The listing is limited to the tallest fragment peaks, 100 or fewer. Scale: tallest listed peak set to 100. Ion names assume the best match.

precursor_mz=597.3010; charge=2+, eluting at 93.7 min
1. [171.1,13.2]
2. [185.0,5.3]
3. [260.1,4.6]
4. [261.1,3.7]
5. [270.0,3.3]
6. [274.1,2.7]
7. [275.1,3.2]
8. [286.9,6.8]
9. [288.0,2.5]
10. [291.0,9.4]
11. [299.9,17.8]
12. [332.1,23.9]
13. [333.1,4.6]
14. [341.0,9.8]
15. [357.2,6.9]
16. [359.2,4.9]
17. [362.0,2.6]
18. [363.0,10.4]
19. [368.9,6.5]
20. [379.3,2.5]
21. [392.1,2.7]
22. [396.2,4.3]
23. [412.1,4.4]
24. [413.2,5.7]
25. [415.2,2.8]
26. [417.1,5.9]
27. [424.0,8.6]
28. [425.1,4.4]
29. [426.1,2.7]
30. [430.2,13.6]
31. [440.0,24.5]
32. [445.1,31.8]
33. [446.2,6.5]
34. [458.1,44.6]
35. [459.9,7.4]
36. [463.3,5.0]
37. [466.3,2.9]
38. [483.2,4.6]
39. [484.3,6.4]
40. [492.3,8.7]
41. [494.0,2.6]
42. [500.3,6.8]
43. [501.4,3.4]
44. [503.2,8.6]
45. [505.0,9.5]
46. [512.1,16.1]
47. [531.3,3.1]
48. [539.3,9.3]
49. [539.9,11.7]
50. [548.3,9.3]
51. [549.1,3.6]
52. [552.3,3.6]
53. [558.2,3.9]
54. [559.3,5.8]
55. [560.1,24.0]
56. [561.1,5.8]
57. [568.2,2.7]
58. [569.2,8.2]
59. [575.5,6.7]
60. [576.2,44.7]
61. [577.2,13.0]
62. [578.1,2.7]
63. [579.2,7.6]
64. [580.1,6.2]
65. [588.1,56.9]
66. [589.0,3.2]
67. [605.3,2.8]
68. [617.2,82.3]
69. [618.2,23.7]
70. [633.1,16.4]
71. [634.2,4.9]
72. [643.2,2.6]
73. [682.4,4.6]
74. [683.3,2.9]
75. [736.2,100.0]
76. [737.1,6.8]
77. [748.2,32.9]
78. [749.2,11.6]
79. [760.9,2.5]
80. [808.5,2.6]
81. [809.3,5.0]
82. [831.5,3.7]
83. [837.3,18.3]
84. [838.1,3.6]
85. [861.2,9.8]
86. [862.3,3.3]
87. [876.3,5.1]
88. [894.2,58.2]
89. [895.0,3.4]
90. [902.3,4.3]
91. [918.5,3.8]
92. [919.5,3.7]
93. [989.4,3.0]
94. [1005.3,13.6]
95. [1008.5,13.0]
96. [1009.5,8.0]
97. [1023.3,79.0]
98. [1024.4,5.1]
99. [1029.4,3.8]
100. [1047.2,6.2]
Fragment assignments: y2 +LK (260.1) | y3 +C (363.0) | y4 +E (492.3) | y6 +PF (736.2) | y7 +T (837.3) | y8 +G (894.2) | y9 +E (1023.3) | y9^2 (512.1) | b2 +AV (171.1) | b3 +E (299.9) | b5 +GT (458.1) | b10 (1047.2) | y8-18 (876.3) | y9-18 (1005.3) | y9-18^2 (503.2) | b5-18 (440.0) | b10-18 (1029.4) | precursor-18^2 (588.1) | y6 iso1 (737.1) | y7 iso1 (838.1) | y9 iso1 (1024.4)
Possible peptides:
1. AVEGTPFECLK 99%
PTMs: none; Chemical formula: C53H84N12O17S; Monoisotopic mass: 1192.5798 Da; Mass error: +6.4 ppm; Intensity explained: 43%; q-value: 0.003; Protein: Large ribosomal subunit protein uL10 (rplJ, P0A7J5); Location: 63-73; Protein's organism: Escherichia coli; Measured neutral mass: 1192.587 Da; Order taken from the database: A1-V2, P6-F7

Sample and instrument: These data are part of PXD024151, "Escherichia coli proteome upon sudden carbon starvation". The material is from Escherichia coli. Sample details: material: cells. Protease used: trypsin. Setup: LTQ Orbitrap Elite, CID. Fragment tolerance: 0.5 m/z.